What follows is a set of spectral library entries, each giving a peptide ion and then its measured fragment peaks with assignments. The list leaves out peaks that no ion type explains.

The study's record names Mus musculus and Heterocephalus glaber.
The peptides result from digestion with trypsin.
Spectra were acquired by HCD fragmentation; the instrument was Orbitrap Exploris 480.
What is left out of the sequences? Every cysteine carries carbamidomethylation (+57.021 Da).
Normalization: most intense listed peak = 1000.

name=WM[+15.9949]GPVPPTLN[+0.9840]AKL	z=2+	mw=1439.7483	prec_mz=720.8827
picco 159.092: 284 immonium W
picco 200.138: 44 int AK
picco 260.198: 60 y_2
picco 270.125: 78 b_2-CH4SO
picco 331.236: 60 y_3
picco 334.122: 210 b_2
picco 391.147: 48 b_3
picco 409.246: 49 int PPTL
picco 427.753: 53 y_8²⁺
picco 446.262: 40 y_4
picco 524.272: 259 int PPTLN[+0.9840]
picco 587.268: 75 b_5
picco 626.351: 37 int PTLN[+0.9840]AK
picco 757.443: 75 y_7
picco 836.487: 41 y_8-H2O
picco 854.499: 1000 y_8
picco 1050.624: 71 y_10
picco 1107.639: 321 y_11
//
Reliability: good, 95%
Other candidates: W[+15.9949]MGPVPPTLN[+0.9840]AKL (speculative, 5%)

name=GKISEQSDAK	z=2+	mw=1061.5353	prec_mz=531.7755
picco 129.102: 993 y_1-H2O
picco 147.112: 98 y_1
picco 186.124: 538 b_2
picco 218.151: 343 y_2
picco 281.198: 181 b_3-H2O
picco 299.207: 190 b_3
picco 420.211: 130 y_4
picco 548.267: 90 y_5
picco 677.311: 173 y_6
picco 764.343: 1000 y_7
picco 845.405: 95 b_8
picco 877.422: 744 y_8
//
Reliability: firm, 99%